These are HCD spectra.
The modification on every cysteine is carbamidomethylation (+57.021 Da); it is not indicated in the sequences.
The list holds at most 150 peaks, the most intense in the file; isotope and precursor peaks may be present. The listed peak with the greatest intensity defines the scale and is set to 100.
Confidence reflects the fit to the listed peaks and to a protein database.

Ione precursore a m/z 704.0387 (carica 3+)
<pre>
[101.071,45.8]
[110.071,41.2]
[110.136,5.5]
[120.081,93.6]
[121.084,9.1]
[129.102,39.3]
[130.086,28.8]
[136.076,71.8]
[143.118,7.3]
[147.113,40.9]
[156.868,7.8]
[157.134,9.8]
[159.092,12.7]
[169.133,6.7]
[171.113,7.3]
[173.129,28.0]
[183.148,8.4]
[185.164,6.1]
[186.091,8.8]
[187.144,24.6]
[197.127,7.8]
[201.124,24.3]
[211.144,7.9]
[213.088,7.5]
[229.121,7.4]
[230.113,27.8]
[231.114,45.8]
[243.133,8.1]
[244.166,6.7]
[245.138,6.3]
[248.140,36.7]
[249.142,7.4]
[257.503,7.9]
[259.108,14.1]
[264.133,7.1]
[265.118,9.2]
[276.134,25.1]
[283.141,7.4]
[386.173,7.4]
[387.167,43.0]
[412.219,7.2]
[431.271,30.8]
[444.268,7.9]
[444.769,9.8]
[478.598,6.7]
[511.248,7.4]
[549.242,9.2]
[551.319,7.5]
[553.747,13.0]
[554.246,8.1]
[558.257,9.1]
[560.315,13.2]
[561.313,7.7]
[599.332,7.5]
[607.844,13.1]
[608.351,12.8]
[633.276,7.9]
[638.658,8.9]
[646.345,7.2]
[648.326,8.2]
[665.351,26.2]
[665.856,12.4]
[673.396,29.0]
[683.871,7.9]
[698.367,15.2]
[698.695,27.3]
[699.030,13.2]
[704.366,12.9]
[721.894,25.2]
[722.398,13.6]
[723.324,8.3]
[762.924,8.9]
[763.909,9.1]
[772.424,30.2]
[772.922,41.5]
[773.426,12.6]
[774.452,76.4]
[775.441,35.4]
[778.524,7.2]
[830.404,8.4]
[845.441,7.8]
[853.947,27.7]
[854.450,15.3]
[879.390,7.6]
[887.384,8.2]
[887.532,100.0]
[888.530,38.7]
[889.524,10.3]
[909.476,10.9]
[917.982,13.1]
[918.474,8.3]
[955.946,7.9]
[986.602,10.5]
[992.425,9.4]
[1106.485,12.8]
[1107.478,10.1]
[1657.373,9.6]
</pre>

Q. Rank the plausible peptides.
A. QFQYTLDNNVLTLEQRK
P(correct): 99%

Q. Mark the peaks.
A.
- 101.071: a1
- 120.081: immonium F
- 121.084: immonium F isotope
- 129.102: y1-H2O
- 130.086: y1-NH3
- 136.076: immonium Y
- 147.113: y1
- 243.133: internal LE
- 248.140: a2
- 249.142: a2 isotope
- 259.108: b2-NH3
- 265.118: internal YT
- 276.134: b2
- 387.167: b3-NH3
- 431.271: y3
- 444.268: y7++
- 549.242: b4-H2O
- 560.315: y4
- 561.313: y4 isotope
- 599.332: y10-NH3++
- 607.844: y10++
- 608.351: y10++ isotope
- 665.351: y11++
- 665.856: y11++ isotope
- 673.396: y5
- 698.367: prec-NH3+++
- 698.695: prec-NH3+++ isotope
- 699.030: prec-NH3+++ 2nd isotope
- 721.894: y12++
- 722.398: y12++ isotope
- 763.909: y13-NH3++
- 772.424: y13++
- 772.922: y13++ isotope
- 773.426: y13++ 2nd isotope
- 774.452: y6
- 845.441: y14-NH3++
- 853.947: y14++
- 854.450: y14++ isotope
- 879.390: b7-NH3
- 887.532: y7
- 888.530: y7 isotope
- 909.476: y15-NH3++
- 917.982: y15++
- 986.602: y8
- 1106.485: b9-H2O

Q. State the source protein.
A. Phytanoyl-CoA dioxygenase, peroxisomal (PHYH, O14832), residues 43 to 59.

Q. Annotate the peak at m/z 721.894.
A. The ion y12++ gives the peak at m/z 721.894; it corresponds to the last 12 residues (LDNNVLTLEQRK), charge 2+.

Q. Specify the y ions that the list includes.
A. y1, y3, y4, y5, y6, y7, y8, y10, y11, y12, y13, y14 and y15.